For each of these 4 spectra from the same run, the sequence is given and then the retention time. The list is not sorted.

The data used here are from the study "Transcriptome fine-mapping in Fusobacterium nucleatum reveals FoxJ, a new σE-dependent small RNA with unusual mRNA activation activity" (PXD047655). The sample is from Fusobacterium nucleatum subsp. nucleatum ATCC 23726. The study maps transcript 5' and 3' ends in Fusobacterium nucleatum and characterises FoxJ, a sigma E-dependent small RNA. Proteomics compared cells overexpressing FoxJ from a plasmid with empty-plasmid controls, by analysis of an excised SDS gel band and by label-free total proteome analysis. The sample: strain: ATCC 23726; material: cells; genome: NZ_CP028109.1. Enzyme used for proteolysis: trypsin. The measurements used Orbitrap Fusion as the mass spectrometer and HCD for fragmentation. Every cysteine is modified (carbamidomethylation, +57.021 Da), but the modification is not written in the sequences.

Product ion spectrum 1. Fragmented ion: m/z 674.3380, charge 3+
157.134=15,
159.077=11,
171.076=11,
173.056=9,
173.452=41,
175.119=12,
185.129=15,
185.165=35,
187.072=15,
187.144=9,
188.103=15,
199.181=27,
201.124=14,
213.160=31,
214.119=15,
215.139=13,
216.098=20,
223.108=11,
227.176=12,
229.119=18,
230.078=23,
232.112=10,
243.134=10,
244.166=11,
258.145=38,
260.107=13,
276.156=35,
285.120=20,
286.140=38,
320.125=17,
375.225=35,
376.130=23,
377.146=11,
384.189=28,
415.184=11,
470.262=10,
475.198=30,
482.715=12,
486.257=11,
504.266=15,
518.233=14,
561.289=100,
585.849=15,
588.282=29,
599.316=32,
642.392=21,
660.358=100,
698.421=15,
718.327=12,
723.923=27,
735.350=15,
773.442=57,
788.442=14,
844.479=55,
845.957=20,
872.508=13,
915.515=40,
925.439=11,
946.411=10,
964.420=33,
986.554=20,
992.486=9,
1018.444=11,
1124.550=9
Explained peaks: 561.289 y5 | 660.358 y6 | 773.442 y7 | 844.479 y8 | 915.515 y9 | 286.140 int VGE | 258.145 y2-H2O | 375.225 y3 | 185.165 int VL-CO | 276.156 y2 | 964.420 b9 | 213.160 int VL | 475.198 b4 | 588.282 b5 | 230.078 int GDG | 376.130 b3 | 986.554 y10 | 216.098 b2 | 229.119 int EV | 320.125 int FGD | 735.350 b6 | 157.134 int AI-CO | 188.103 a2 | 504.266 y4 | 185.129 int AI | 214.119 int AAA | 187.072 int GE | 201.124 int EV-CO | 260.107 int CV | 718.327 b6-NH3 | 415.184 int GEVE | 159.077 int GE-CO | 377.146 int FGDG | 486.257 y4-H2O | 946.411 b9-H2O | 232.112 int CV-CO | 173.056 int GD
Candidate: NTCVLFGDGAAAAIVGEVEK
Estimated confidence: high
Next best: none found
Recorded at 111.2 min

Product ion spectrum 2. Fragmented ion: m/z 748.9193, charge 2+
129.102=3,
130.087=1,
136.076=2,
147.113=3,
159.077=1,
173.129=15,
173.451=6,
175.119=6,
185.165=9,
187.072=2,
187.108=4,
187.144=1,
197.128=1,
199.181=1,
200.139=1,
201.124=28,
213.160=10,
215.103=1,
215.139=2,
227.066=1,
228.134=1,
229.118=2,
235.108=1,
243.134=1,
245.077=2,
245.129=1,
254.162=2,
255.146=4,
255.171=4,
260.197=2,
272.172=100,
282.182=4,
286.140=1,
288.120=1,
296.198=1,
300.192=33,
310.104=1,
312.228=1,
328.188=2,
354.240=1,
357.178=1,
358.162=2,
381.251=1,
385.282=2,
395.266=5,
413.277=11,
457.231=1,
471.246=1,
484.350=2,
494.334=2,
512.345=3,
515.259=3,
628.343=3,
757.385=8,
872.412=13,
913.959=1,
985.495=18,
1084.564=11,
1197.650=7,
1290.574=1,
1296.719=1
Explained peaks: 272.172 y2 | 300.192 b3 | 201.124 b2 | 985.495 y8 | 173.129 a2 | 872.412 y7 | 413.277 b4 | 1084.564 y9 | 213.160 int LV | 185.165 int LV-CO | 757.385 y6 | 1197.650 y10 | 175.119 y1 | 395.266 b4-H2O | 282.182 b3-H2O | 255.146 y2-NH3 | 628.343 y5 | 512.345 b5 | 515.259 y4 | 358.162 int LDE | 385.282 a4 | 229.118 int LD | 245.077 int DE | 328.188 int VLD | 494.334 b5-H2O | 215.139 int EI-CO | 484.350 a5 | 254.162 y2-H2O | 312.228 int VLV | 243.134 int EI | 457.231 int VLDE | 1296.719 y11 | 357.178 int IQD | 471.246 int LDEI | 227.066 int DE-H2O
Candidate: SLVLVLDEIQDPR
Estimated confidence: high
Next best: none found
Recorded at 110.1 min

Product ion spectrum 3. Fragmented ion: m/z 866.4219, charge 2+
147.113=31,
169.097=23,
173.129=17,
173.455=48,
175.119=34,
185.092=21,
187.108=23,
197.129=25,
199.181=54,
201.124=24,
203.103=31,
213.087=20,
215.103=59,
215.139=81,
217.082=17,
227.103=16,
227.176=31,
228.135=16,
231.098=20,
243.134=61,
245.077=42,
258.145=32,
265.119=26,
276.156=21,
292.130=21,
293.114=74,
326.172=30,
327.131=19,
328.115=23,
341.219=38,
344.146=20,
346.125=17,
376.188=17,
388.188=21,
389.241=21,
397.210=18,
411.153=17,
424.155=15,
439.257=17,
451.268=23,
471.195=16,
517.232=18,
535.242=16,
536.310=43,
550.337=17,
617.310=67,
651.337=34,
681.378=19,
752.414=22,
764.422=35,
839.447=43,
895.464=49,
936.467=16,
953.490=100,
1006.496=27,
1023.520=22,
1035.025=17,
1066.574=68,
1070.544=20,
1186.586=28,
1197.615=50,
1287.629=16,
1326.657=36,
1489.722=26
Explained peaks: 953.490 y8 | 215.139 a2 | 1066.574 y9 | 243.134 b2 | 1197.615 y10 | 839.447 y7 | 1326.657 y11 | 175.119 y1 | 1489.722 y12 | 451.268 y3 | 752.414 y6 | 388.188 b3-H2O | 681.378 y5 | 517.232 b4-H2O | 550.337 y4 | 535.242 b4 | 936.467 y8-NH3 | 424.155 int YEM
Candidate: EIYEMLNSAMVLYR
Estimated confidence: fairly high
Next best: none found
Recorded at 114.3 min

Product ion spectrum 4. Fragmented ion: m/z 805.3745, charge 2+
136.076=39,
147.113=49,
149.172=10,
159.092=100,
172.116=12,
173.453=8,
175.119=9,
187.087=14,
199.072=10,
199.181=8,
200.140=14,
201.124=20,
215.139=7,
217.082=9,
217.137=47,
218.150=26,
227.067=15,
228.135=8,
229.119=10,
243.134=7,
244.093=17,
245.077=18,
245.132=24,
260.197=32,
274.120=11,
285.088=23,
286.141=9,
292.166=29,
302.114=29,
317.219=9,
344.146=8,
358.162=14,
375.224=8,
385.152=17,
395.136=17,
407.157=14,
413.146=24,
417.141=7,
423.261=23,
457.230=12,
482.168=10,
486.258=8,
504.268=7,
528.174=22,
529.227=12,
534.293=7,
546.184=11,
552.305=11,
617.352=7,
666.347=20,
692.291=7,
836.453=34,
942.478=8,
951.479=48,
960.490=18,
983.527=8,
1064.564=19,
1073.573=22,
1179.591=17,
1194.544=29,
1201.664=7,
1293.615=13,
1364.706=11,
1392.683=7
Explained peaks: 159.092 immonium W | 147.113 y1 | 951.479 y8 | 136.076 immonium Y | 836.453 y7 | 260.197 y2 | 302.114 int DW | 413.146 b3-H2O | 423.261 y3 | 528.174 b4-H2O | 666.347 y5 | 201.124 int DI-CO | 1064.564 y9 | 245.077 b2 | 1179.591 y10 | 244.093 int NE | 227.067 b2-H2O | 407.157 int NEY | 200.140 int LN-CO | 274.120 int DW-CO | 546.184 b4 | 552.305 y4 | 229.119 int DI | 286.141 int IDG | 217.082 a2 | 228.135 int LN | 344.146 int DID | 417.141 int DWD | 534.293 y4-H2O
Candidate: EDWDIDGLNEYLK
Estimated confidence: high
Next best: none found
Apparently also in the isolation window: MIYKIEDVLEDIK [z=2] - 245.132 b2 | 375.224 y3 | 504.268 y4 | 617.352 y5 | 960.490 y8 | 1073.573 y9 | 1201.664 y10
Recorded at 106.3 min